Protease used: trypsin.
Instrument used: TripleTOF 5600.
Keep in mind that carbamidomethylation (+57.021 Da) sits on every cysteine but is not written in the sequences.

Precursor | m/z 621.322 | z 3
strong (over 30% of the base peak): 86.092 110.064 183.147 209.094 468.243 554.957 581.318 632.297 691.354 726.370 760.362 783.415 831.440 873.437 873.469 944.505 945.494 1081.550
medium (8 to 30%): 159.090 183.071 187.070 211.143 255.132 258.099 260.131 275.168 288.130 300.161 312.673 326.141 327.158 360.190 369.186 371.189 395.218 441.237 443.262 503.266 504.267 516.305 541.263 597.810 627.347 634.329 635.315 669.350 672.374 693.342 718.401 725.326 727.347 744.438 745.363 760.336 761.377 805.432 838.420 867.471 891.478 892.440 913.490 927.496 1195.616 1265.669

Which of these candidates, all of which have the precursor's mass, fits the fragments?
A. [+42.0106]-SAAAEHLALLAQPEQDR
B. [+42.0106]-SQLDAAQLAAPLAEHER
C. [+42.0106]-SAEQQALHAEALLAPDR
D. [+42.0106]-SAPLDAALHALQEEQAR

Candidate D, [+42.0106]-SAPLDAALHALQEEQAR. Matched b and y ions per candidate: 2 for A, 1 for B, 1 for C and 10 for D.

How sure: 99%
Identified fragments: 503.266 [y4] | 632.297 [y5] | 760.362 [y6] | 873.437 [y7] | 1081.550 [y9] | 541.263 [y9²⁺] | 597.810 [y10²⁺] | 1265.669 [y11] | 726.370 [y13²⁺] | 831.440 [y15²⁺]